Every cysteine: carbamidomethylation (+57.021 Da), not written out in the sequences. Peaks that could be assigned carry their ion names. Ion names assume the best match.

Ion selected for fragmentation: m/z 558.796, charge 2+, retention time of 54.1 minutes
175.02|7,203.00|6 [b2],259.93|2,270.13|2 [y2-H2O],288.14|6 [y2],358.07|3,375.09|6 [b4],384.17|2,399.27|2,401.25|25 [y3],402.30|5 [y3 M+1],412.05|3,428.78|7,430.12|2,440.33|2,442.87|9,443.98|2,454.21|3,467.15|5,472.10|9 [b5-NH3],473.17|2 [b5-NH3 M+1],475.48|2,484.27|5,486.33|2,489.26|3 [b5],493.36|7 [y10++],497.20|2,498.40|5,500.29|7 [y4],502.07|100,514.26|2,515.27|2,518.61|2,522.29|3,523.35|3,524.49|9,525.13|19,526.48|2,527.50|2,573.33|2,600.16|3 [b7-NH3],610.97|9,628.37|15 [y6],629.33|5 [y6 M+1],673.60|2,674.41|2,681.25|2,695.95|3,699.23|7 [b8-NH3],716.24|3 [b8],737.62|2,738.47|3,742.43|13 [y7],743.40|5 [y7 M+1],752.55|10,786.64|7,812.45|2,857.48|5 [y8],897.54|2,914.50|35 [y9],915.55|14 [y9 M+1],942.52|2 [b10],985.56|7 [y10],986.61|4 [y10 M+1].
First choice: MAGDNAGVLLR [0.99]
Mods: none | Molecular formula: C46H81N15O15S | Monoisotopic mass: 1115.5757 Da | Explained intensity: 44% | Protein match: Elongation factor Tu (tuf, Q600B6) | Protein positions: 278-288 | Species: Mesomycoplasma hyopneumoniae | Specificity: one end was not made by the enzyme | Order not fixed by the main ion series: A6-G7

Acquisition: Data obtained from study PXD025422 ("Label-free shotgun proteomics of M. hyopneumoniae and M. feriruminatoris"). The study covers Mesomycoplasma hyopneumoniae 232 and Mycoplasma feriruminatoris. Washed cell pellets lysed in urea or SDS (FASP) buffer, reduced, alkylated, digested with Lys-C then trypsin, C18 desalted; nanoLC C18 120 min gradient on LTQ-Orbitrap Velos Pro, positive DDA top-20 CID. Protease: trypsin. Data were collected with CID fragmentation on LTQ Orbitrap Velos. Fragment tolerance: 0.5 m/z.